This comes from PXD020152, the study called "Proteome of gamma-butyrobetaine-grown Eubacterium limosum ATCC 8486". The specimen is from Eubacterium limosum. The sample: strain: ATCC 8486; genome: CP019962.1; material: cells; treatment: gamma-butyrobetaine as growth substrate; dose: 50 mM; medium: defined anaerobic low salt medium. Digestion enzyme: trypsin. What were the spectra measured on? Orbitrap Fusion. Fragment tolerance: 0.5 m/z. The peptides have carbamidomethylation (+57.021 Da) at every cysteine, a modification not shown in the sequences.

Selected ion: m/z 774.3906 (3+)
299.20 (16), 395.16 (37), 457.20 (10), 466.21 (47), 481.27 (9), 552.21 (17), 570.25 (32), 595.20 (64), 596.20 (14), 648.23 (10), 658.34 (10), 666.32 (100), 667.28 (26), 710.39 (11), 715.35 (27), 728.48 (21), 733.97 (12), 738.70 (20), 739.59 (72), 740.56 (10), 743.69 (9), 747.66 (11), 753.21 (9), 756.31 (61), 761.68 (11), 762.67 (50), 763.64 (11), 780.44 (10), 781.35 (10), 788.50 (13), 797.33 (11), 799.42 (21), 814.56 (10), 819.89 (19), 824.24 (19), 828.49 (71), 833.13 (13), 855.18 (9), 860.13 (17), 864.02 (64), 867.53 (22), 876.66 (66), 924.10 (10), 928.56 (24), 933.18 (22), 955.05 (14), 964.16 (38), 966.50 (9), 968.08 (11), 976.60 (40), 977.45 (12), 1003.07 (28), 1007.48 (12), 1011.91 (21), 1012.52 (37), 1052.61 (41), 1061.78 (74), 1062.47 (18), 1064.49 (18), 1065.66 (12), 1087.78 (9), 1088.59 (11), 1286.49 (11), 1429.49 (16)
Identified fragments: 395.16 is y3; 466.21 is y4; 595.20 is y5; 666.32 is y6; 1007.48 is y9; 1064.49 is y10; 797.33 is y15^2+; 833.13 is y16^2+; 876.66 is y17^2+; 933.18 is y18^2+; 976.60 is y19^2+; 1011.91 is y20^2+; 1061.78 is y21^2+; 299.20 is b3; 457.20 is b5; 570.25 is b6; 728.48 is b8; 799.42 is b9; 715.35 is b15^2+; 828.49 is b17^2+; 864.02 is b18^2+; 928.56 is b19^2+; 964.16 is b20^2+; 648.23 is y6-H2O; 788.50 is y15-H2O^2+; 867.53 is y17-H2O^2+; 924.10 is y18-H2O^2+; 1003.07 is y20-H2O^2+; 1052.61 is y21-H2O^2+; 552.21 is b6-H2O; 710.39 is b8-H2O; 781.35 is b9-H2O; 955.05 is b20-H2O^2+; 596.20 is y5 13C; 667.28 is y6 13C; 1065.66 is y10 13C
Interpretation: AQVASISAADTEIGDLIAEAM[Oxidation]TK (99%)
Mods: oxidation on M21; Chemical formula: C97H165N25O38S; Theoretical neutral mass: 2320.1468 Da; Mass error: +1.4 ppm; Backbone bonds with an ion: 15 of 22